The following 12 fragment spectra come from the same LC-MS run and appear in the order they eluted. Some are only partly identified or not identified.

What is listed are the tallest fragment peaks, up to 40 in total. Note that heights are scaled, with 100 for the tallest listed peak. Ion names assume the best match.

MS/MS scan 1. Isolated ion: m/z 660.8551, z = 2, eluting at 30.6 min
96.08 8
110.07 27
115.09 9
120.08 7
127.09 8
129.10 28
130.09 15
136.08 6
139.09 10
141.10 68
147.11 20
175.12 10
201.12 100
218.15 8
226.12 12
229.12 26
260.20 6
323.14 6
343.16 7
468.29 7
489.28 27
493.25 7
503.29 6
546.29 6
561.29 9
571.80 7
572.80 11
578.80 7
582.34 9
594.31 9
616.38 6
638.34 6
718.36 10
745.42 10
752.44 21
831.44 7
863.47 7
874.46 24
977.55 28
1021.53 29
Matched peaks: 110.07 imm H | 129.10 y1-H2O | 130.09 y1-NH3 | 147.11 y1 | 201.12 a2 | 226.12 PQ internal | 229.12 b2 | 260.20 y2 | 323.14 NHA internal | 343.16 b3 | 468.29 y4 | 489.28 y9++ | 582.34 y5 | 752.44 y7 | 863.47 y8-NH3 | 977.55 y9
First choice: DINPQGINHALK as its M+1 isotope
Certainty: very likely
Other candidates: nothing close
PTMs: none
Explained intensity: 55%
Species: Escherichia coli

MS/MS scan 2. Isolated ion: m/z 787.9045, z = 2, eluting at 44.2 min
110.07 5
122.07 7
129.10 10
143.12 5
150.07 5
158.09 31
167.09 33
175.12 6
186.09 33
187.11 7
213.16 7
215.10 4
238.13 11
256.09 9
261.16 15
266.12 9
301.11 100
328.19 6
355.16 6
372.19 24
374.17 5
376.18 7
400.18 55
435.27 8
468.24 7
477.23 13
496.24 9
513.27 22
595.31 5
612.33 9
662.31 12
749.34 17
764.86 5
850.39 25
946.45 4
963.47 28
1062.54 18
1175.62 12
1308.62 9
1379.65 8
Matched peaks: 129.10 y1-H2O | 158.09 a2 | 186.09 b2 | 187.11 DV-CO internal | 213.16 VL internal | 215.10 DV internal | 261.16 y2 | 301.11 b3 | 328.19 DVL internal | 372.19 a4 | 374.17 TSGQ internal | 376.18 y3 | 400.18 b4 | 477.23 y4 | 513.27 b5 | 612.33 b6 | 662.31 y6 | 749.34 y7 | 850.39 y8 | 946.45 y9-NH3 | 963.47 y9 | 1062.54 y10 | 1175.62 y11
First choice: [Carbamidomethyl]-GADVLVLTSGQTDNK
Certainty: likely
Other candidates: nothing close

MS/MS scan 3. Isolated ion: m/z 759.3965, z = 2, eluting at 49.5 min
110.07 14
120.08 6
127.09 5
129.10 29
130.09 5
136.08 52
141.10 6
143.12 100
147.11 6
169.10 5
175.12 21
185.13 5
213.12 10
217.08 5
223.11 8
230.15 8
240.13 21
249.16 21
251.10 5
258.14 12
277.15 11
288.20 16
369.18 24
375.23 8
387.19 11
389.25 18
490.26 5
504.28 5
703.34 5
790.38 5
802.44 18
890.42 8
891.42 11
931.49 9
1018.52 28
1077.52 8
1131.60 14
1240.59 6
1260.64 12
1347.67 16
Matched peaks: 143.12 a1 | 175.12 y1 | 217.08 SE internal | 230.15 a2 | 240.13 b2-H2O | 258.14 b2 | 288.20 y2 | 369.18 b3-H2O | 387.19 b3 | 389.25 y3 | 504.28 y4 | 802.44 y7 | 931.49 y8 | 1018.52 y9 | 1131.60 y10 | 1260.64 y11 | 1347.67 y12
First choice: [Carbamidomethyl]-ISELSEGQIDTLR
Certainty: very likely
Other candidates: nothing close
PTMs: carbamidomethylation on the N-terminus
Error: +3.4 ppm
Explained intensity: 58%
Species: Escherichia coli

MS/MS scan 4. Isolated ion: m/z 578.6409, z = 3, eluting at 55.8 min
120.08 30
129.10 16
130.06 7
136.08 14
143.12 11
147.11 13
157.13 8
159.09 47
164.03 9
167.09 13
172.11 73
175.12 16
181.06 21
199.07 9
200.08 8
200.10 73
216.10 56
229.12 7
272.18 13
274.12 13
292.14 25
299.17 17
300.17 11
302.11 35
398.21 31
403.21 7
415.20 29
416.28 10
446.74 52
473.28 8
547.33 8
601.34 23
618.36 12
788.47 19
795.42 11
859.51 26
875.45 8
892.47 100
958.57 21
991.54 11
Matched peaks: 159.09 imm W | 172.11 QA-CO internal | 175.12 y1 | 199.07 b2-NH3 | 200.10 QA internal | 216.10 b2 | 229.12 LD internal | 272.18 WL-CO internal | 274.12 DW-CO internal | 292.14 PH[Carbamidomethyl] internal | 299.17 ANL internal | 300.17 WL internal | 302.11 DW internal | 398.21 y6++ | 415.20 LDW internal | 446.74 y7++ | 473.28 y4 | 601.34 y5 | 795.42 y6 | 875.45 y7-NH3 | 892.47 y7 | 991.54 y8
First choice: SQLDWLVPH[Carbamidomethyl]QANLR
Certainty: very likely
Other candidates: nothing close
PTMs: carbamidomethylation on H9
Error: -0.0 ppm
Explained intensity: 72%
Species: Escherichia coli

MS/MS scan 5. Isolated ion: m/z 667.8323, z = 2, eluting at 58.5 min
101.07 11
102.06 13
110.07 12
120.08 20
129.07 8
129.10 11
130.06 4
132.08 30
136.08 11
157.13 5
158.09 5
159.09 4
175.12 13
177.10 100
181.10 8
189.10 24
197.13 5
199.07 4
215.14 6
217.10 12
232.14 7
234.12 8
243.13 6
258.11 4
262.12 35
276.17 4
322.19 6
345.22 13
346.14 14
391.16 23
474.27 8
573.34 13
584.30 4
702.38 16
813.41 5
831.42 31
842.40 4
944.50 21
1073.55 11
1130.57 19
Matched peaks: 102.06 imm E | 120.08 imm F | 158.09 y1-NH3 | 175.12 y1 | 177.10 a1 | 215.14 EI-CO internal | 232.14 y2 | 234.12 a2 | 243.13 EI internal | 262.12 b2 | 345.22 y3 | 391.16 b3 | 474.27 y4 | 573.34 y5 | 702.38 y6 | 813.41 y7-H2O | 831.42 y7 | 944.50 y8 | 1073.55 y9 | 1130.57 y10
First choice: [Carbamidomethyl]-FGEIEEVELGR
Certainty: very likely
Other candidates: nothing close
PTMs: carbamidomethylation on the N-terminus
Error: -1.0 ppm
Explained intensity: 67%
Species: Escherichia coli

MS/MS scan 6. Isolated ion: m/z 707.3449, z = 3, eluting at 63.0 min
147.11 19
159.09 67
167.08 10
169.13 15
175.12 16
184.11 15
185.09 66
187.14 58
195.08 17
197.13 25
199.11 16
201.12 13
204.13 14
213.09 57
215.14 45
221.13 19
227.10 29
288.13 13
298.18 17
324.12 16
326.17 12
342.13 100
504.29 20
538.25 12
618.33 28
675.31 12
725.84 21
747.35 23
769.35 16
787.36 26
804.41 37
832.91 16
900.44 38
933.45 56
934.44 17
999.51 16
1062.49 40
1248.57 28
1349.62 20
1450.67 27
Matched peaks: 147.11 y1 | 159.09 imm W | 185.09 a2 | 187.14 IT-CO internal | 195.08 b2-H2O | 197.13 IT-H2O internal | 199.11 PE-CO internal | 213.09 b2 | 215.14 IT internal | 227.10 PE internal | 288.13 TW internal | 324.12 b3-H2O | 342.13 b3 | 504.29 y4 | 538.25 b5-H2O | 618.33 y5 | 675.31 y10++ | 725.84 y11++ | 804.41 y6 | 832.91 y13++ | 933.45 y7 | 1062.49 y8 | 1248.57 y9 | 1349.62 y10 | 1450.67 y11
First choice: DPEITITTWEEWNSNRK as its M+1 isotope
Certainty: near certain
Other candidates: nothing close
PTMs: none
Explained intensity: 76%
Species: Escherichia coli

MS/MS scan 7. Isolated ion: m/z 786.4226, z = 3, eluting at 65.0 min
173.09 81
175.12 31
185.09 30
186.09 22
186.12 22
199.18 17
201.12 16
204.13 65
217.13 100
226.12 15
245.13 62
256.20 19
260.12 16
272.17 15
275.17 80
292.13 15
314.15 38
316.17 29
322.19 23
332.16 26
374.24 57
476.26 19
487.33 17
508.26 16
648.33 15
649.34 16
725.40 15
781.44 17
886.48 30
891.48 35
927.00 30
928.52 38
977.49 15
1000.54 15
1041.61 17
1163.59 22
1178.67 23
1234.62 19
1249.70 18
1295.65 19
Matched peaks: 173.09 b2 | 185.09 SP internal | 186.09 NA internal | 186.12 y2-H2O | 204.13 y2 | 217.13 PF-CO internal | 245.13 PF internal | 260.12 b3 | 275.17 y3 | 292.13 AGY internal | 314.15 SPF-H2O internal | 316.17 PFA internal | 322.19 AHI internal | 332.16 SPF internal | 374.24 y4 | 487.33 y5 | 649.34 PFAGYL internal | 781.44 y16++ | 891.48 y18++ | 927.00 y19++ | 928.52 y10 | 1000.54 y20++ | 1041.61 y11 | 1178.67 y12 | 1249.70 y13
First choice: TASPFAGYLAQAHINNAAAIVAGK as its M+1 isotope
Certainty: near certain
Other candidates: nothing close
PTMs: none
Explained intensity: 76%
Species: Escherichia coli

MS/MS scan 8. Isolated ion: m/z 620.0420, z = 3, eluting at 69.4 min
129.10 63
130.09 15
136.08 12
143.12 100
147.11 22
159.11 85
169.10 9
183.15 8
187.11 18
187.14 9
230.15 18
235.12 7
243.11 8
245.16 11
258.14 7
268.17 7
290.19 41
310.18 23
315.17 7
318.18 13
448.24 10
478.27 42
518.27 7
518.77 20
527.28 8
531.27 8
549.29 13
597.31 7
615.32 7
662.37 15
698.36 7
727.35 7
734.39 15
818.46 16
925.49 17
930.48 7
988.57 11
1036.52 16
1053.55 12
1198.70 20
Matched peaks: 129.10 y1-H2O | 130.09 y1-NH3 | 143.12 a1 | 147.11 y1 | 258.14 y2-H2O | 268.17 PLG internal | 290.19 a2 | 318.18 b2 | 448.24 y4 | 549.29 y5 | 662.37 y6 | 818.46 y8 | 988.57 y10 | 1198.70 y12
First choice: [Carbamidomethyl]-LFLTKPLGIGVLTTAEK
Certainty: likely
Other candidates: nothing close

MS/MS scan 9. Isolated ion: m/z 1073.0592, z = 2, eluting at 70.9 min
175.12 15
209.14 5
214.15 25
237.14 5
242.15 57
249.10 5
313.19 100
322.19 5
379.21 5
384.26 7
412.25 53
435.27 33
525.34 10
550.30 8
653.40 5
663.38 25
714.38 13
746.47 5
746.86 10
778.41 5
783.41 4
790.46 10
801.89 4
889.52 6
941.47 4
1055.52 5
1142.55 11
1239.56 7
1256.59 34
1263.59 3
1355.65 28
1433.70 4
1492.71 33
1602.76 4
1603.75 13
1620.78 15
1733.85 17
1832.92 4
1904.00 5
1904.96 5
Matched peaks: 175.12 y1 | 209.14 HV-CO internal | 214.15 a2 | 237.14 HV internal | 242.15 b2 | 313.19 b3 | 322.19 y2 | 379.21 LQH internal | 384.26 a4 | 412.25 b4 | 435.27 y3 | 525.34 b5 | 550.30 y4 | 653.40 b6 | 663.38 y5 | 746.86 y12++ | 778.41 y6 | 790.46 b7 | 801.89 y13-H2O++ | 889.52 b8 | 941.47 y7 | 1055.52 y8 | 1142.55 y9 | 1239.56 y10-NH3 | 1256.59 y10 | 1355.65 y11 | 1492.71 y12 | 1602.76 y13-H2O | 1603.75 y13-NH3 | 1620.78 y13 | 1733.85 y14 | 1832.92 y15
First choice: [Carbamidomethyl]-IAAVLQHVNSNYDIDLFR
Certainty: likely
Other candidates: nothing close

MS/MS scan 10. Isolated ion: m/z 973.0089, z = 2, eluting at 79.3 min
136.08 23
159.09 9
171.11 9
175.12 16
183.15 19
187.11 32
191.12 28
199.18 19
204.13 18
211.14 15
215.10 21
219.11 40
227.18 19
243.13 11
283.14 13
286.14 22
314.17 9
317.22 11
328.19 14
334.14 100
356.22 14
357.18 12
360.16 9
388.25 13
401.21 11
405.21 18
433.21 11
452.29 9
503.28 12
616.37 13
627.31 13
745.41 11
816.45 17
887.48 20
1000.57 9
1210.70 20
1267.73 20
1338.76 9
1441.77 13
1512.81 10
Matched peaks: 171.11 VA internal | 183.15 PL-CO internal | 187.11 y2-NH3 | 191.12 a2 | 199.18 LL-CO internal | 204.13 y2 | 211.14 PL internal | 215.10 DV internal | 219.11 b2 | 227.18 LL internal | 243.13 EL internal | 286.14 ADV internal | 314.17 AEL internal | 317.22 y3 | 334.14 b3 | 357.18 ADVA internal | 388.25 y4 | 405.21 a4 | 433.21 b4 | 503.28 y5 | 616.37 y6 | 745.41 y7 | 816.45 y8 | 887.48 y9 | 1000.57 y10 | 1210.70 y12 | 1267.73 y13 | 1338.76 y14 | 1441.77 y15 | 1512.81 y16
First choice: FADVACAGPLLAAELDALGK
Certainty: near certain
Other candidates: nothing close
PTMs: none
Error: +0.3 ppm
Explained intensity: 81%
Species: Escherichia coli

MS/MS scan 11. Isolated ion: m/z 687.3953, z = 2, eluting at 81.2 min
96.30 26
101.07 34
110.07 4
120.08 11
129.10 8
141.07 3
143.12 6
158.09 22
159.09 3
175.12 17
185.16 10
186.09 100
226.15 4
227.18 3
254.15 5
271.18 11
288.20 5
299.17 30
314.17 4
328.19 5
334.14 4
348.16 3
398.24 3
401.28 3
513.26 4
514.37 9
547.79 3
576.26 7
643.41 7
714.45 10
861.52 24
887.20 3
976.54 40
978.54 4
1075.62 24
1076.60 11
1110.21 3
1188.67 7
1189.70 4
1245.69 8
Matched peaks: 101.07 a1 | 120.08 imm F | 158.09 a2 | 175.12 y1 | 186.09 b2 | 227.18 LL internal | 271.18 a3 | 288.20 y2 | 299.17 b3 | 314.17 AEL internal | 328.19 LVD internal | 334.14 DFA internal | 398.24 b4 | 401.28 y3 | 513.26 b5 | 514.37 y4 | 643.41 y5 | 714.45 y6 | 861.52 y7 | 976.54 y8 | 1075.62 y9
First choice: [Carbamidomethyl]-AGLVDFAELLLR
Certainty: likely
Other candidates: nothing close

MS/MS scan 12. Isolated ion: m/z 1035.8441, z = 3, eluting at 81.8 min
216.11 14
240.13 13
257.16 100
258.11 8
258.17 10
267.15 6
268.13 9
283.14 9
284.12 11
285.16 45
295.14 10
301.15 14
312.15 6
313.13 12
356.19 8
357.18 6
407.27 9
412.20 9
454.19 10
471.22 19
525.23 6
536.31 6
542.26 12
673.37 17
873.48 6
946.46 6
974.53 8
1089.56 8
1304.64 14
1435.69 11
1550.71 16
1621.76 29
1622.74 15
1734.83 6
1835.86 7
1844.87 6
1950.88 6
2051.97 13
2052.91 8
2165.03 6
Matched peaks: 257.16 a2 | 258.11 ADA internal | 267.15 b2-H2O | 268.13 b2-NH3 | 283.14 VNS-H2O internal | 285.16 b2 | 301.15 VNS internal | 356.19 b3 | 357.18 ADAV internal | 407.27 y3 | 454.19 b4-NH3 | 471.22 b4 | 525.23 b5-NH3 | 536.31 y4 | 542.26 b5 | 673.37 y5 | 873.48 y7 | 974.53 y8 | 1089.56 y9 | 1304.64 y11 | 1435.69 y12 | 1550.71 y13 | 1621.76 y14 | 1734.83 y15 | 1835.86 y16 | 1950.88 y17 | 2051.97 y18 | 2165.03 y19
First choice: [Carbamidomethyl]-NIADAVNSVLTDTIADMSQDTSIHEFIK
Certainty: likely
Other candidates: nothing close

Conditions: This one is from Escherichia coli. Cleavage enzyme: trypsin. Note that the data were acquired on Q Exactive with HCD fragmentation.